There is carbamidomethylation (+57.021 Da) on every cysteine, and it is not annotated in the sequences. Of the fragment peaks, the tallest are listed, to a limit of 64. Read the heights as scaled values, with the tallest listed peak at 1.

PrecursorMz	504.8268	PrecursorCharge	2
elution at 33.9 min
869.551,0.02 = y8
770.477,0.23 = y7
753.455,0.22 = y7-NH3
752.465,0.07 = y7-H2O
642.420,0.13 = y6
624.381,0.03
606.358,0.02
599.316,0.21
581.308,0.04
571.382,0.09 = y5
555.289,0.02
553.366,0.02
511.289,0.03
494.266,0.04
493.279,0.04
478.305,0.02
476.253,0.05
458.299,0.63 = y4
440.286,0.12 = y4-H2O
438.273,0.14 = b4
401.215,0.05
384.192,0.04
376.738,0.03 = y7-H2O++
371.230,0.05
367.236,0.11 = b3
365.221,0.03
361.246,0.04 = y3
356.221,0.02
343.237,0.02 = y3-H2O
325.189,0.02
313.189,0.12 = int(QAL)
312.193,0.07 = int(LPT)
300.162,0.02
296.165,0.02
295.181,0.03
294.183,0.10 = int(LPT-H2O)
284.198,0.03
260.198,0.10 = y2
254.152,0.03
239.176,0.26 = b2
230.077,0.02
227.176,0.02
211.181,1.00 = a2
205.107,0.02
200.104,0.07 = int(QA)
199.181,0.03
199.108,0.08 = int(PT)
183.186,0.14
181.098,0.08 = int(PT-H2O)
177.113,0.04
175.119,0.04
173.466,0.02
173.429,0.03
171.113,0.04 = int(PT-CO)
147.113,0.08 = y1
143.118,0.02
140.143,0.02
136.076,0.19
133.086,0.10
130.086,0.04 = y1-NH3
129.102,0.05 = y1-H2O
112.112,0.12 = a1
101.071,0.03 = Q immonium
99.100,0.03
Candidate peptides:
* [Delta:H(2)C(2)]-IVQALPTIK (90%)
Monoisotopic mass: 1007.6379 Da
Explained intensity: 73%
Bond coverage: 8 of 8
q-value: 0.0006
Protein match: Phosphoglycerate kinase (pgk, Q8RFN7)
Position in protein: 36-44
Protein's organism: Fusobacterium nucleatum
Observed mass: 1007.639 Da

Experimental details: The sample is from Fusobacterium nucleatum subsp. nucleatum ATCC 23726. Recorded for this sample: strain: ATCC 23726. For digestion, trypsin was used. Mass spectrometer Orbitrap Fusion, fragmentation HCD.